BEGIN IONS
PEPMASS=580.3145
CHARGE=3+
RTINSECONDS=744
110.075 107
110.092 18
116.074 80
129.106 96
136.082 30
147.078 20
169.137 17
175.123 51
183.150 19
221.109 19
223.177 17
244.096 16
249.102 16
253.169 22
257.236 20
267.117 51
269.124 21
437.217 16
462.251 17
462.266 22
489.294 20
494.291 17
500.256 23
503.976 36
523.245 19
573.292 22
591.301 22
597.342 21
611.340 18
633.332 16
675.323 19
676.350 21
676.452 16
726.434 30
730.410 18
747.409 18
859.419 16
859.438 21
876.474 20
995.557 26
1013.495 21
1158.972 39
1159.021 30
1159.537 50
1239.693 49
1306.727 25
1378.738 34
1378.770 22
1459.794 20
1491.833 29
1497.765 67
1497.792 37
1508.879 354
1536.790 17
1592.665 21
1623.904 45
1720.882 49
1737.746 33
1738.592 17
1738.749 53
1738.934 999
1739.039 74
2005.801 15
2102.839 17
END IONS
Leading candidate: DDLRLIHERESSIR (confidence 99%)
PTMs: none
Molecular formula: C72H123N25O25
Calculated monoisotopic mass: 1737.9122 Da
Protein match: Syntaxin-7 (STX7, O15400)
Taxon: Homo sapiens
Measured neutral mass: 1737.922 Da
Residues the ladder does not order: L3-R4, S11-I13
Identified fragments: 175.123 y_1, 462.266 y_4, 591.301 y_5, 747.409 y_6, 876.474 y_7, 1013.495 y_8, 1239.693 y_10, 1508.879 y_12, 1623.904 y_13, 500.256 b_4, 726.434 b_6, 573.292 y_5-H2O, 730.410 y_6-NH3, 859.419 y_7-NH3, 611.340 y_10-H2O(2+), 1378.770 y_11-NH3, 1491.833 y_12-NH3, 1738.934 prec, 110.075 imm H

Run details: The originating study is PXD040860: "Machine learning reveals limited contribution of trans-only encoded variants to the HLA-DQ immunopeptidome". The sample comes from Homo sapiens. Protease digestion: not performed. These spectra were measured on TripleTOF 5600.